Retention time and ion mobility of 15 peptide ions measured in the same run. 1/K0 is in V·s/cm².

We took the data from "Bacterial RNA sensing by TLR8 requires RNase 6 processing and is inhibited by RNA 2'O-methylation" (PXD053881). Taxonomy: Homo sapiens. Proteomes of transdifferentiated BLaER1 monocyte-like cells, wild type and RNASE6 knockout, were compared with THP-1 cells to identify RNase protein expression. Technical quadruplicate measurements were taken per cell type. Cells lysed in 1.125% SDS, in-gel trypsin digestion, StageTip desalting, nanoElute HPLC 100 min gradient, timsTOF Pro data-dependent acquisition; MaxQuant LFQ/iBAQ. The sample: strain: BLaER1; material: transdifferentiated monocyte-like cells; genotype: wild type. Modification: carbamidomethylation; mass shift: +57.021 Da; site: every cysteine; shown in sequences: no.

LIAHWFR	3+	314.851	40.6	0.711
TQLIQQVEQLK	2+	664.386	58.3	0.984
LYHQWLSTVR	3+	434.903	39.7	0.760
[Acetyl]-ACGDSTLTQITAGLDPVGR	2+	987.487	80.3	1.151
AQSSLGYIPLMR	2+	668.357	68.7	0.965
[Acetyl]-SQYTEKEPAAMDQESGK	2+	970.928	30.2	1.144
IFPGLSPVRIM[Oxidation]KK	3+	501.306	62.0	0.794
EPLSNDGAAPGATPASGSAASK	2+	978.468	22.0	1.126
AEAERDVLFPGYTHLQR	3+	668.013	48.3	0.924
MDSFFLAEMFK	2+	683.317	89.5	0.972
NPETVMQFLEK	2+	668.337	72.1	0.970
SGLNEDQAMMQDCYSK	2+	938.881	39.9	1.099
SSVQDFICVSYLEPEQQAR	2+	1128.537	79.8	1.216
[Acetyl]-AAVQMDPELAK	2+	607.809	57.9	0.913
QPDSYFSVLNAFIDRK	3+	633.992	86.4	0.916